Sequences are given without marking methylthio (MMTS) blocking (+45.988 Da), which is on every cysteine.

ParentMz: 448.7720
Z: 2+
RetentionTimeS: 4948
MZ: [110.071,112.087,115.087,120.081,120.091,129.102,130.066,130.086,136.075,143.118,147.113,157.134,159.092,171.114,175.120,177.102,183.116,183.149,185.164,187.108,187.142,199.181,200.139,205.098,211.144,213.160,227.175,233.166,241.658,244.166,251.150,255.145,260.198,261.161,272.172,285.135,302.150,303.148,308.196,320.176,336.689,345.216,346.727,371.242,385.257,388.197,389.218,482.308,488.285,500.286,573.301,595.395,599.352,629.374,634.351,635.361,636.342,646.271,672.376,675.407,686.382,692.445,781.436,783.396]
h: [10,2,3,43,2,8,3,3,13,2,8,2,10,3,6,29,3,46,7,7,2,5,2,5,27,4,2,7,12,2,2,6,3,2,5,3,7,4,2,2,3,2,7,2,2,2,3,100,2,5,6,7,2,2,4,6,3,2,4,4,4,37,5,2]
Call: GFPLPLPR
Estimated probability: 0.99
Runners-up: none
PTMs: none
Calculated mass: 895.5280 Da
Explained intensity: 65%
Bonds covered: 6 of 7
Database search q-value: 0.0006
Neutral mass: 895.529 Da
Order not fixed by the main ion series: G1-F2
Ion assignments:
112.087: immonium R-NH3
120.081: immonium F
175.120: y1
177.102: a2
183.149: int. PL-CO
205.098: b2
211.144: int. PL
241.658: y4++
255.145: y2-NH3
272.172: y2
302.150: b3
308.196: int. PLP
346.727: y6++
385.257: y3
482.308: y4
595.395: y5
692.445: y6

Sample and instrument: The material is from Rattus norvegicus. Sample conditions: strain: BXH6 recombinant inbred; material: liver; genotype: wild type. The proteins had been digested by trypsin. The instrument was Orbitrap Exploris 480, and the fragmentation method was HCD.